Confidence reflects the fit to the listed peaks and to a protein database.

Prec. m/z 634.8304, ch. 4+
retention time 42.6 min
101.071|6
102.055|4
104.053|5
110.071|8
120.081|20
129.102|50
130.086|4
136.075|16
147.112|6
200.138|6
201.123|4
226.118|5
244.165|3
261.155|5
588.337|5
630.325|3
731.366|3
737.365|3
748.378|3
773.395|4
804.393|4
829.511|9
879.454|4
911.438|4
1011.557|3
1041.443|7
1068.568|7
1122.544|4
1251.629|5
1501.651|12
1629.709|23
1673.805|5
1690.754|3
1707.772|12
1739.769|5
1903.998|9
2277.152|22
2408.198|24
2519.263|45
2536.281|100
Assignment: KMMEIMTREVQTNDLKEVVNK - 90%
Chemical formula: C106H186N30O35S3 | Precursor mass error: +2.6 ppm | Cleavages seen: 7 of 20 | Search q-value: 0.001 | Protein match: Small ribosomal subunit protein eS1 (Rps3a, P97351)
Ion assignments: 2536.281 (p), 129.102 (y1-H2O), 2408.198 (y20), 2277.152 (y19), 1707.772 (b14), 829.511 (y7), 1903.998 (y16), 147.112 (y1), 101.071 (Imm-Q), 261.155 (y2), 104.053 (Imm-M), 588.337 (y5), 130.086 (y1-NH3), 102.055 (Imm-E), 1690.754 (b14-NH3), 630.325 (p-H2O^4+)

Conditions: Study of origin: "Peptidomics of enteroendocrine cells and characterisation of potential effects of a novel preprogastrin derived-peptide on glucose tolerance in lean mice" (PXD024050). Material from Mus musculus was analysed. Undigested sample; no protease applied. The mass spectrometer was Q Exactive.